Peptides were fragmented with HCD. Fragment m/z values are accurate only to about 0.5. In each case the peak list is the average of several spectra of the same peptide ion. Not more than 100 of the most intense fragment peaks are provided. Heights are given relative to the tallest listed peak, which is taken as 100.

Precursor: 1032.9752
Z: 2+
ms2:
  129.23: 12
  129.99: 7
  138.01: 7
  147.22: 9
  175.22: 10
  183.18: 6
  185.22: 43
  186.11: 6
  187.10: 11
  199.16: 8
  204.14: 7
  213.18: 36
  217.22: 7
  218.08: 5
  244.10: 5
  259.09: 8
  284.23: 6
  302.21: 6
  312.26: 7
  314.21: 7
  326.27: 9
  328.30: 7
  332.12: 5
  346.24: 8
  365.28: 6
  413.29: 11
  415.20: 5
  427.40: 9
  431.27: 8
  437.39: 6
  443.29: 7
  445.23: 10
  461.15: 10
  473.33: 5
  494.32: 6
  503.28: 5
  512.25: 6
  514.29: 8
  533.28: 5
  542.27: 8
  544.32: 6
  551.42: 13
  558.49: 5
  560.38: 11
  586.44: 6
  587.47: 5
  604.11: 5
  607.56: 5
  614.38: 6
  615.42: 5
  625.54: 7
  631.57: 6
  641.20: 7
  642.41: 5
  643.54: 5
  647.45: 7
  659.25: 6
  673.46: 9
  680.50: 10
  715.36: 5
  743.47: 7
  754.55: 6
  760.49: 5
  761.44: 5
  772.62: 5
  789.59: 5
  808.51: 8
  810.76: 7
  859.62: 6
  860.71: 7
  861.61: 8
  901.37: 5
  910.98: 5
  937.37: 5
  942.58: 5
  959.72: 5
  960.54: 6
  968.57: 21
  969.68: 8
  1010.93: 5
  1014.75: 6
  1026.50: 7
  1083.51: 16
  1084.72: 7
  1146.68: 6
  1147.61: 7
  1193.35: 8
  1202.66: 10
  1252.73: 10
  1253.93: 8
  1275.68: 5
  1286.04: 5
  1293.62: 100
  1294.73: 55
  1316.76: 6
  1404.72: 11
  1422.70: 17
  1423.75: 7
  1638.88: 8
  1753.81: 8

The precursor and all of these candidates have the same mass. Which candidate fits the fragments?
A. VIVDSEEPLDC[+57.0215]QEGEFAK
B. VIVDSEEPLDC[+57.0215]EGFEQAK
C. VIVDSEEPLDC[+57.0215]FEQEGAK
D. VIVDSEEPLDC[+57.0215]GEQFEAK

A

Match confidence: near certain, 99%
Labelled peaks: y1-H2O+ 129.23 | y1+ 147.22 | a2+ 185.22 | b2+ 213.18 | a3+ 284.23 | b3+ 312.26 | y3+ 365.28 | b4+ 427.40 | y4+ 494.32 | b5+ 514.29 | y9++ 542.27 | y5+ 551.42 | b6-H2O+ 625.54 | b6+ 643.54 | y11++ 647.45 | y6+ 680.50 | b7-H2O+ 754.55 | b7+ 772.62 | y7+ 808.51 | y8+ 968.57 | y8+ 13C 969.68 | y9+ 1083.51 | y11-H2O+ 1275.68 | y11+ 1293.62 | y11+ 13C 1294.73 | y12-H2O+ 1404.72 | y12+ 1422.70 | y12+ 13C 1423.75 | y14+ 1638.88 | y15+ 1753.81